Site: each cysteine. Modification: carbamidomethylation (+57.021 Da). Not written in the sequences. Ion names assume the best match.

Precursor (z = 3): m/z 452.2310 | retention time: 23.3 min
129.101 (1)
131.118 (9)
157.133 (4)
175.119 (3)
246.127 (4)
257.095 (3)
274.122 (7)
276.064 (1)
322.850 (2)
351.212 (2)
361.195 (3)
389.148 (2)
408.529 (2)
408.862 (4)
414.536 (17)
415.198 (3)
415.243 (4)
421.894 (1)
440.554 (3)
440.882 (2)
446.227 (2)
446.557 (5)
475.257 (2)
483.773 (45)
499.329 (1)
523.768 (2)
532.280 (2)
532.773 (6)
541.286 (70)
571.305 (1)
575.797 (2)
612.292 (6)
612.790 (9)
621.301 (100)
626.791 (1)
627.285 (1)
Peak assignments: 621.301 is y9++ | 541.286 is y8++ | 483.773 is y7++ | 414.536 is y9+++ | 612.790 is y9-NH3++ | 274.122 is b2 | 532.773 is y8-NH3++ | 612.292 is y9-H2O++ | 446.557 is prec-NH3+++ | 246.127 is a2 | 415.243 is y6++ | 361.195 is y2 | 175.119 is y1 | 446.227 is prec-H2O+++ | 475.257 is y7-NH3++ | 322.850 is y7+++ | 389.148 is b3 | 532.280 is y8-H2O++ | 351.212 is y5++ | 276.064 is internal-CD | 571.305 is y4-NH3
Candidates, best first:
* LCDHQLARWR	high
Bonds covered: 7 of 9
Neutral mass: 1353.671 Da
Stretches of unproven order: L6-R8

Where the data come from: Sample details: run type: standard. Precursor fragmentation: HCD. These are synthetic peptides, not a digest.